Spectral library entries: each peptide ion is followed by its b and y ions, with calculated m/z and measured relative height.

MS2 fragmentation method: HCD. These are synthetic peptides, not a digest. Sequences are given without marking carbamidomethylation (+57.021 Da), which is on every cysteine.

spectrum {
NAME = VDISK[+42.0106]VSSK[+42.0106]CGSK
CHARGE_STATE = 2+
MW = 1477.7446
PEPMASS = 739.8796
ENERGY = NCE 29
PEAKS
147.113 [2] (y1)
215.103 [10] (b2)
234.145 [2] (y2)
291.166 [8] (y3)
328.187 [9] (b3)
415.219 [3] (b4)
451.197 [15] (y4)
532.774 [3] (y9++)
576.290 [7] (y10++)
585.324 [12] (b5)
621.302 [6] (y5)
632.832 [3] (y11++)
684.393 [3] (b6)
708.334 [19] (y6)
795.367 [100] (y7)
894.435 [76] (y8)
1064.541 [23] (y9)
1151.573 [46] (y10)
1264.657 [6] (y11)
}

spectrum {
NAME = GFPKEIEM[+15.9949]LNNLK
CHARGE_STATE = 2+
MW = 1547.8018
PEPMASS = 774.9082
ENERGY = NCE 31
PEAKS
147.113 [6] (y1)
205.097 [4] (b2)
260.197 [4] (y2)
374.240 [4] (y3)
488.283 [5] (y4)
559.287 [6] (b5)
601.367 [3] (y5)
624.337 [5] (y10++)
645.313 [2] (b11++)
672.372 [4] (b6)
672.863 [100] (y11++)
701.855 [2] (b12++)
746.397 [2] (y12++)
748.402 [6] (y6)
801.414 [2] (b7)
877.445 [9] (y7)
990.529 [11] (y8)
1061.534 [2] (b9)
1119.571 [16] (y9)
1175.577 [2] (b10)
1247.666 [5] (y10)
1289.620 [2] (b11)
1344.719 [5] (y11)
}

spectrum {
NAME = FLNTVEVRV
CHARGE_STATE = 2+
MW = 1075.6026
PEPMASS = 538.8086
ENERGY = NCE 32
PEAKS
261.160 [26] (b2)
274.187 [6] (y2)
373.256 [18] (y3)
375.203 [6] (b3)
476.250 [2] (b4)
502.298 [32] (y4)
601.367 [27] (y5)
702.414 [30] (y6)
816.457 [100] (y7)
929.541 [9] (y8)
}